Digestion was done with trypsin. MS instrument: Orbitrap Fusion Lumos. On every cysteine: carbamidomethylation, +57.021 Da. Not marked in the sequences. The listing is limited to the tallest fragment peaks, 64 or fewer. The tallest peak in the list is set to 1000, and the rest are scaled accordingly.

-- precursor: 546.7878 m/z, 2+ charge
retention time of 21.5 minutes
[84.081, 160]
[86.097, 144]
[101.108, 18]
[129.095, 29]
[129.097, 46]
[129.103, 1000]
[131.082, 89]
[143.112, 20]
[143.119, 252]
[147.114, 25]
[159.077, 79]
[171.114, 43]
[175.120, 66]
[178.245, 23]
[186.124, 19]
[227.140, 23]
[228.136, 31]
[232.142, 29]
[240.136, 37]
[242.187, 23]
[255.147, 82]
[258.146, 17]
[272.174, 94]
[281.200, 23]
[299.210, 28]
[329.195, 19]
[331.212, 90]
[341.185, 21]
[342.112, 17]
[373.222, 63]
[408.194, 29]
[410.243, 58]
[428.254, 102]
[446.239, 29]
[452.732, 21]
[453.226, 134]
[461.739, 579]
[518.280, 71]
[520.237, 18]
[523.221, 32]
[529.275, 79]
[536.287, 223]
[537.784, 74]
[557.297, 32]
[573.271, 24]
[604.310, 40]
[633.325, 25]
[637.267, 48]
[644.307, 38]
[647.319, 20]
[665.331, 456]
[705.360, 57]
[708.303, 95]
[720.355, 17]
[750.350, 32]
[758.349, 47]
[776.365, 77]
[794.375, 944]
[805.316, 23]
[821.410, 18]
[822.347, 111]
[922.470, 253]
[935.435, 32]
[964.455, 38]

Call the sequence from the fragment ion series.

A precursor at m/z 546.7878 with charge 2+ means a neutral mass of 1091.561 Da.

With water plus a proton (19.018) as the starting point, the y ladder from the C-terminus reads:
y1 175.120: +156.102 = R
y2 272.174: +97.054 = P
y3 373.222: +101.048 = T
y4 536.287: +163.065 = Y
y5 665.331: +129.044 = E
y6 794.375: +129.044 = E
y7 922.470: +128.095 = K
Difference between MH+ and the last y ion: 170.10 = a gap that may be A + V, or G + L/I (this step gives no order)

The b series goes from the N-terminus, and its starting value is a proton (1.007):
b2 171.114: +170.107 = a gap that may be A + V, or G + L/I (this step gives no order)
b3 299.210: +128.096 = K
b4 428.254: +129.044 = E
b5 557.297: +129.043 = E
b6 720.355: +163.058 = Y
b7 821.410: +101.055 = T
Delta mass, final b ion to full peptide (MH+ minus water): 253.15 = a gap that may be P + R (this step gives no order)

That gives (170.107 Da)KEEYTPR; these steps do not settle the rest.

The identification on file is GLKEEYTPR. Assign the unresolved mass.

- GL: calculated 170.106, observed 170.107
Whole peptide: calculated 1091.561 Da, measured 1091.561.

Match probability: 0.99
Peak annotations: [(794.375, "y6"), (461.739, "y7^2+"), (665.331, "y5"), (922.470, "y7"), (143.119, "a2"), (536.287, "y4"), (84.081, "K-NH3 immonium"), (86.097, "L/I immonium"), (453.226, "y7-NH3^2+"), (428.254, "b4"), (272.174, "y2"), (255.147, "y2-NH3"), (776.365, "y6-H2O"), (537.784, "precursor-H2O^2+"), (518.280, "y8^2+"), (175.120, "y1"), (373.222, "y3"), (410.243, "b4-H2O"), (171.114, "b2"), (240.136, "internal KE-H2O"), (557.297, "b5"), (299.210, "b3"), (242.187, "internal LK"), (281.200, "b3-H2O"), (452.732, "y7-H2O^2+"), (647.319, "y5-H2O"), (821.410, "b7"), (101.108, "K immonium"), (720.355, "b6"), (258.146, "internal KE")]
Probable co-eluting peptide: SALNANDM(+15.99)NK/2 at m/z 547.25, with y1 147.114, b2 159.077, y3 408.194, y4 523.221, y5 637.267, y6 708.303, y7 822.347, y8 935.435